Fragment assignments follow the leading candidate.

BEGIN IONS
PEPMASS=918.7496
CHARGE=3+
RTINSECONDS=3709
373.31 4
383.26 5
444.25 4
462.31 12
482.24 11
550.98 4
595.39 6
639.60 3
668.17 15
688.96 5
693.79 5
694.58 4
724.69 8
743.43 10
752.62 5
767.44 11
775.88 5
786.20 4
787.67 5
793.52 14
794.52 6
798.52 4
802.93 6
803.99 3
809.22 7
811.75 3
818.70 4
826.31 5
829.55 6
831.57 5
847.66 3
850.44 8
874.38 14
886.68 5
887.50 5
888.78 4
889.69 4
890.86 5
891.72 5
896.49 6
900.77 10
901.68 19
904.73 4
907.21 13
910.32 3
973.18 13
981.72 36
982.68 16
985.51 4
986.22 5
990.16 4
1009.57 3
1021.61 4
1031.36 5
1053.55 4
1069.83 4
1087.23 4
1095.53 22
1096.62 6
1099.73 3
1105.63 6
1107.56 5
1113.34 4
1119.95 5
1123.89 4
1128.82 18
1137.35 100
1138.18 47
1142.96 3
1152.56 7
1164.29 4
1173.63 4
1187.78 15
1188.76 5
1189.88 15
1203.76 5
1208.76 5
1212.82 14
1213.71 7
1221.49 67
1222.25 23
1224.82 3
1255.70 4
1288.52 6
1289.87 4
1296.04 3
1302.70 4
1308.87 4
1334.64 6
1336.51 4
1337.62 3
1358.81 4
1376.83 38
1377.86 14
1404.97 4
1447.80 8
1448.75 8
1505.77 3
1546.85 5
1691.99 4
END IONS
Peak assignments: 668.17 = y5 | 767.44 = y6 +V | 1187.78 = y9 +SWM[+15.9949] | 1334.64 = y10 +M[+15.9949] | 1447.80 = y11 +I | 724.69 = y11²⁺ | 981.72 = y16²⁺ | 1137.35 = y19²⁺ +PDV | 1221.49 = y21²⁺ +PA | 482.24 = b5 | 793.52 = b8 +PDV | 896.49 = y7-H2O | 794.52 = b8+i | 1188.76 = y9+i | 1448.75 = y11+i
Assignment: VDVPAPDVNTNGQIM[+15.9949]SWM[+15.9949]VDEYNK
Confidence in the match: 90%
Modified residues: oxidation on M15 and oxidation on M18; Elemental formula: C118H180N30O42S2; Calculated monoisotopic mass: 2753.2313 Da; Error: -1.6 ppm; Explained intensity: 35%; Measured neutral mass: 2753.227 Da; Order not shown by the fragments: V1-V3, P4-A5, P6-V8, N9-Q13, S16-M18, D20-K24

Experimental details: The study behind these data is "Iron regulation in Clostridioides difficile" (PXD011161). Species: Clostridioides difficile 050-P50-2011. Recorded for this sample: material: cells (cytoplasmic proteome); genotype: wild type; treatment: high iron; dose: 15 µM iron; time: exponential growth phase; medium: Clostridium difficile minimal medium (CDMM). Protease for the digest: trypsin. These are CID spectra acquired on LTQ Orbitrap Elite. Fragments were measured at unit resolution, so match them within 0.5 m/z.